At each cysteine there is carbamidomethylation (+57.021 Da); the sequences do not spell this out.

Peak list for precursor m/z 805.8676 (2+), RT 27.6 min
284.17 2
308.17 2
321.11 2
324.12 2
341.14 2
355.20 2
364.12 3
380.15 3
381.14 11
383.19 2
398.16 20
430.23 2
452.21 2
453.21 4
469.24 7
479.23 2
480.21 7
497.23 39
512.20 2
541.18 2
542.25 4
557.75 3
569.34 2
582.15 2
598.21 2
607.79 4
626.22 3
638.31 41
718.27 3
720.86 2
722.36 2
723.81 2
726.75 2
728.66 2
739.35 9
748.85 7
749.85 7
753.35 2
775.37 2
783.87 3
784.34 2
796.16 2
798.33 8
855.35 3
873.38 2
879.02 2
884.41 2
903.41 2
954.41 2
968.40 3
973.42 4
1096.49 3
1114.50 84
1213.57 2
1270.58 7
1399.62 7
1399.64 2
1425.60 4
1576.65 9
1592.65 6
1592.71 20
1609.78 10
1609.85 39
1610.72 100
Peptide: NPEGVPDYTPPCHK
P(correct): 99%
Could also be: none
Precursor mass error: +0.7 ppm; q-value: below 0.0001; Measured neutral mass: 1609.721 Da
Matched peaks:
mz,ion
1610.72,p
1114.50,y9
638.31,y5
497.23,b5
398.16,b4
381.14,b4-17
739.35,y6
1399.62,y12
1270.58,y11
480.21,b5-17
469.24,a5
748.85,y13^2+
973.42,b9
557.75,y9^2+
380.15,b4-18
855.35,b8-17
1096.49,y9-18
284.17,y2
1213.57,y10
341.14,b3
884.41,y7-18
324.12,b3-17
479.23,b5-18
723.81,b13-18^2+
383.19,int. PEGV

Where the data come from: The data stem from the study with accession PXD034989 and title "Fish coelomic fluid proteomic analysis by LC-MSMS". The digest was prepared with trypsin. The data come from timsTOF Pro.